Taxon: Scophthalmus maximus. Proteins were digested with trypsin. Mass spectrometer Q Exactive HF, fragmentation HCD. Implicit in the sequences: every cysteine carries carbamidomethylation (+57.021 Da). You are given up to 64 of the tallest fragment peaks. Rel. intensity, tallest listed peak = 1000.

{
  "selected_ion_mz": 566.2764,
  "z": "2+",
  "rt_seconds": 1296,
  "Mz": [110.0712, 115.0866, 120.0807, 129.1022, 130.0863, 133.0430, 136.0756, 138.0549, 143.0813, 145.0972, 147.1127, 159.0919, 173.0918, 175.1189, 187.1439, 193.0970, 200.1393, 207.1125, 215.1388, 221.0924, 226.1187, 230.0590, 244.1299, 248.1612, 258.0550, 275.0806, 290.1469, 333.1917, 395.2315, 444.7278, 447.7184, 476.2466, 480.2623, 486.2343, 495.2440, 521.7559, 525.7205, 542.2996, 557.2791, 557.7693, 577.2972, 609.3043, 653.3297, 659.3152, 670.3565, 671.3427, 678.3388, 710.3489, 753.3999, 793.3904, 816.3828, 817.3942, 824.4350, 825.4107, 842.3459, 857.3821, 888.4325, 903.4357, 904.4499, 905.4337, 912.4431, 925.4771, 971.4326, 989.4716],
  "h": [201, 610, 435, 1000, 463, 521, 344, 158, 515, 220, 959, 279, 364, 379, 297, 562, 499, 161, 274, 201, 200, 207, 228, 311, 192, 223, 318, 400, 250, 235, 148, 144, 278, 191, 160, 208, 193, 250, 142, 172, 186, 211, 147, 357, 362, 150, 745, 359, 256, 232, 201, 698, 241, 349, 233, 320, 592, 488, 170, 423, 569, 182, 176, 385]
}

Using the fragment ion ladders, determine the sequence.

With m/z 566.2764 and charge 2+, the precursor has a neutral mass of 1130.538 Da.

y series, C-terminal end first, starting from the mass of water plus a proton (19.018):
y1 147.1127: +128.0949 = K
y2 248.1612: +101.0485 = T
y3 395.2315: +147.0703 = F
y4 542.2996: +147.0681 = F
y5 670.3565: +128.0569 = Q
y6 817.3942: +147.0377 = M(+15.99)
y7 888.4325: +71.0383 = A
y8 989.4716: +101.0391 = T
What remains between the final y ion and the whole peptide (MH+)? 142.07 = tentatively A + A

The b series goes from the N-terminus, and its starting value is a proton (1.007):
b2 143.0813: +142.0740 = tentatively A + A
b3 244.1299: +101.0486 = T

Sequence with mass gaps: [142.0740 Da]TAM[Oxidation]QFFTK.

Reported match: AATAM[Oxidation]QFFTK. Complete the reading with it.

AA weighs 142.074, for the gap of 142.0740.
Its calculated mass is 1130.543 Da, and the precursor gives 1130.538.

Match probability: 0.99
Explained peaks: 115.09 a2 | 120.08 imm. F | 129.10 y1-H2O | 130.09 y1-NH3 | 143.08 b2 | 147.11 y1 | 226.12 b3-H2O | 244.13 b3 | 248.16 y2 | 395.23 y3 | 486.23 y8-H2O(2+) | 495.24 y8(2+) | 521.76 y9-H2O(2+) | 542.30 y4 | 557.28 parent-H2O(2+) | 557.77 parent-NH3(2+) | 653.33 y5-NH3 | 670.36 y5 | 753.40 y6-CH4SO | 817.39 y6 | 824.44 y7-CH4SO | 888.43 y7 | 925.48 y8-CH4SO | 989.47 y8